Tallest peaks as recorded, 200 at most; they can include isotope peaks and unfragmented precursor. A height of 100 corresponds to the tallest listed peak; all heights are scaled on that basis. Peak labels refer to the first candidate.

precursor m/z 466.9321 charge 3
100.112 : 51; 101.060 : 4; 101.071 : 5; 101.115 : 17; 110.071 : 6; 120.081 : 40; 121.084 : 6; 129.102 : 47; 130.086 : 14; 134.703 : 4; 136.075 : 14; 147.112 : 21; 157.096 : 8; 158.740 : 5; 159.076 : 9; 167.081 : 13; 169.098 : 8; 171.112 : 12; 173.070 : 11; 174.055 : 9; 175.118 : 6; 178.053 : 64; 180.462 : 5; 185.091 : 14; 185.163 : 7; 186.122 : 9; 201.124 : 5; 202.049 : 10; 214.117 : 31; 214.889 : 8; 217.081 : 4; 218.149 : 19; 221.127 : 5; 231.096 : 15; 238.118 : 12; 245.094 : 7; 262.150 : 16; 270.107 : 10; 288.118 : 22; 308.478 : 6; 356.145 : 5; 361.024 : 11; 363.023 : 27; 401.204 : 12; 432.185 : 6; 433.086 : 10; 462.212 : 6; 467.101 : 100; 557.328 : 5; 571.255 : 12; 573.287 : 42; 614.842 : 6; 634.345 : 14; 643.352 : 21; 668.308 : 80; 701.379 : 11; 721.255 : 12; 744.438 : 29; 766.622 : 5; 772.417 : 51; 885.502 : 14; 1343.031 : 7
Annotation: y7 772.417, y1-H2O 129.102, y5 573.287, internal-GTE 288.118, y1 147.112, y12(2+) 643.352, y2 218.149, y8 885.502, y12-H2O(2+) 634.345, y1-NH3 130.086, b4 401.204, b2 171.112, y6 701.379, internal-GTE-H2O 270.107, y11(2+) 614.842, internal-PEE 356.145, y2-NH3 201.124
Sequence: IGTELLAKPEEAK - secure
Formula: C62H107N15O21 | Precursor mass error: -1.5 ppm | Intensity explained: 31% | Bond coverage: 9 of 12 | Taxon: Flavobacterium johnsoniae | Measured neutral mass: 1397.774 Da | Residues the ladder does not order: T3-E4, P9-E11

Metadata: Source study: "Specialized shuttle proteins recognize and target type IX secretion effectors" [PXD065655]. Biological source: Flavobacterium johnsoniae. Sample conditions: strain: CJ1827 (streptomycin-resistant derivative of ATCC 17061); material: cell lysate; medium: Casitone Yeast Extract (CYE); extract: anti-GFP co-immunoprecipitation after DSSO cross-linking. The proteins underwent trypsin digestion. Instrument used: Q Exactive Plus. Fragment peaks have been charge-reduced to 1+ wherever their charge could be determined.